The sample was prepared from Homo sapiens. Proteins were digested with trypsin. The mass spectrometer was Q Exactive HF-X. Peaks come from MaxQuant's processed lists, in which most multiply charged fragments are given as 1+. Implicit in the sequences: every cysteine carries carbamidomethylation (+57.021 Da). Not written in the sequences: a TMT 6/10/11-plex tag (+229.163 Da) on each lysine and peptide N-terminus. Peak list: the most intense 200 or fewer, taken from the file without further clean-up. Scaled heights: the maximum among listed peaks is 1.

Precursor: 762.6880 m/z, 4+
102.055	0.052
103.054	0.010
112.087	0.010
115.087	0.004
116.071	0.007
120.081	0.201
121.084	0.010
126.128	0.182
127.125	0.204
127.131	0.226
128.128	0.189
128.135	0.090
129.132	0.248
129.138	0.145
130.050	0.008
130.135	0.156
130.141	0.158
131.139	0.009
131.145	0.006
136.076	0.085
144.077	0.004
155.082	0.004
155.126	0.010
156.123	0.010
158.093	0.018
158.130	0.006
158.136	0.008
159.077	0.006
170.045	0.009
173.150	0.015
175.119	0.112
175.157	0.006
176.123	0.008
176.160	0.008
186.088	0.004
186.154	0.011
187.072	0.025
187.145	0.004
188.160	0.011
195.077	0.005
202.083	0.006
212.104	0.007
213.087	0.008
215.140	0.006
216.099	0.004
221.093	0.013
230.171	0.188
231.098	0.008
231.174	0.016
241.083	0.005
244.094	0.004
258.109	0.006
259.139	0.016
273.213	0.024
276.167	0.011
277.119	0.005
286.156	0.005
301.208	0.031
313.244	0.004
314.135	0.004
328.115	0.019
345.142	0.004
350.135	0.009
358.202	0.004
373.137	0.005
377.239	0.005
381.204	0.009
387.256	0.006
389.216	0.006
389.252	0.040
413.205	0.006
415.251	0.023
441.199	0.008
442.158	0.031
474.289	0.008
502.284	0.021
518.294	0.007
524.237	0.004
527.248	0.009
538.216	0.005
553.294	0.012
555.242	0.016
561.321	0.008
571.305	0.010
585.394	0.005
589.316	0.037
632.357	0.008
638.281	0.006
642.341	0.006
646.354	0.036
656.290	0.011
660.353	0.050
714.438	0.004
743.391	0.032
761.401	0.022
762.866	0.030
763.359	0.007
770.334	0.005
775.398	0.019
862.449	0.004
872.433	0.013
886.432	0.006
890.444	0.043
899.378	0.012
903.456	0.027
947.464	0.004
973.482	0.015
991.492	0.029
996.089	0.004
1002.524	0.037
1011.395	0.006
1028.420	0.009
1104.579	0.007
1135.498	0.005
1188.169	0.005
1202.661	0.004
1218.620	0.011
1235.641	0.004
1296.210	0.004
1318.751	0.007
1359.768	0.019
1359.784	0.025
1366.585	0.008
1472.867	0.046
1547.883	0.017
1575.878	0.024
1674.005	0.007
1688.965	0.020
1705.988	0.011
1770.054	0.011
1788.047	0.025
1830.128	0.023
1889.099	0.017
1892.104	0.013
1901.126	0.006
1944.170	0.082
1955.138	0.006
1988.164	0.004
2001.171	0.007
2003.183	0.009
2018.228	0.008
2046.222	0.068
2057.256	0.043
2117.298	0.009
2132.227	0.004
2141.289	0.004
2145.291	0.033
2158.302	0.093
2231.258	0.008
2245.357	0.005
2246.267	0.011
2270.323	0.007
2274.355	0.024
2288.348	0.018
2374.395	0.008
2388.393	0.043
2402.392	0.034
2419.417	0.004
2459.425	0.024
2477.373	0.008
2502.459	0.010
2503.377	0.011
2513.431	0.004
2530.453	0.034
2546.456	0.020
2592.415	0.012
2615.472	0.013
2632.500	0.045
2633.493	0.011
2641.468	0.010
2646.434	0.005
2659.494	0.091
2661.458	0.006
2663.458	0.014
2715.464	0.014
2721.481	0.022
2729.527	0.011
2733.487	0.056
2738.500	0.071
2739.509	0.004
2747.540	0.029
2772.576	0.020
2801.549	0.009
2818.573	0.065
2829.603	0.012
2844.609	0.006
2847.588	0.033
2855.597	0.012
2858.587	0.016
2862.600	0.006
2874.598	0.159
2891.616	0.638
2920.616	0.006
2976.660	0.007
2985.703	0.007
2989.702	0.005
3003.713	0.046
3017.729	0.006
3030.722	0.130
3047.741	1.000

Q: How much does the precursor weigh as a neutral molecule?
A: First m/z − 1.00728, then × 4: 3046.723 Da.

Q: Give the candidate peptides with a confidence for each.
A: ANSSATETINKLKVQEQELTR (99%)

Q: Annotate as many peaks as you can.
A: 102.06 [E immonium]; 112.09 [R-NH3 immonium]; 126.13 [reporter]; 127.13 [reporter]; 127.13 [reporter]; 128.13 [reporter]; 128.14 [reporter]; 129.13 [reporter]; 129.14 [reporter]; 130.14 [reporter]; 130.14 [reporter]; 131.14 [reporter]; 131.15 [reporter]; 158.09 [y1-NH3]; 175.12 [y1]; 176.12 [y1 M+1]; 230.17 [whole tag]; 231.17 [whole tag M+1]; 259.14 [y2-NH3]; 273.21 [a1]; 276.17 [y2]; 301.21 [b1]; 387.26 [a2]; 389.25 [y3]; 415.25 [b2]; 474.29 [a3]; 502.28 [b3]; 518.29 [y4]; 561.32 [a4]; 571.31 [b4-H2O]; 585.39 [int. INK]; 589.32 [b4]; 632.36 [a5]; 642.34 [b5-H2O]; 646.35 [y5]; 660.35 [b5]; 714.44 [int. KVQE]; 743.39 [b6-H2O]; 775.40 [y6]; 862.45 [a7]; 872.43 [b7-H2O]; 886.43 [y7-NH3]; 890.44 [b7]; 903.46 [y7]; 973.48 [b8-H2O]; 991.49 [b8]; 1002.52 [y8]; 1104.58 [b9]; 1218.62 [b10]; 1359.78 [y9]; 1472.87 [y10]; 1547.88 [a11]; 1575.88 [b11]; 1688.97 [b12]; 1830.13 [y11]; 1944.17 [y12]; 2018.23 [a13]; 2046.22 [b13]; 2057.26 [y13]; 2117.30 [a14]; 2141.29 [y14-NH3]; 2145.29 [b14]; 2158.30 [y14]; 2270.32 [y15-NH3]; 2374.40 [a16]; 2388.39 [y16]; 2402.39 [b16]; 2459.43 [y17]; 2502.46 [a17]; 2513.43 [b17-NH3]; 2530.45 [b17]; 2546.46 [y18]; 2615.47 [y19-H2O]; 2641.47 [b18-H2O]; 2659.49 [b18]; 2729.53 [y20-H2O]; 2747.54 [y20]; 2772.58 [b19]; 2855.60 [b20-H2O]; 3047.74 [prec]

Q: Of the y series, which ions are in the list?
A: y1, y2, y3, y4, y5, y6, y7, y8, y9, y10, y11, y12, y13, y14, y16, y17, y18 and y20.

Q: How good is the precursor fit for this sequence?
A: Calculated m/z: 762.6881; error: -0.1 ppm.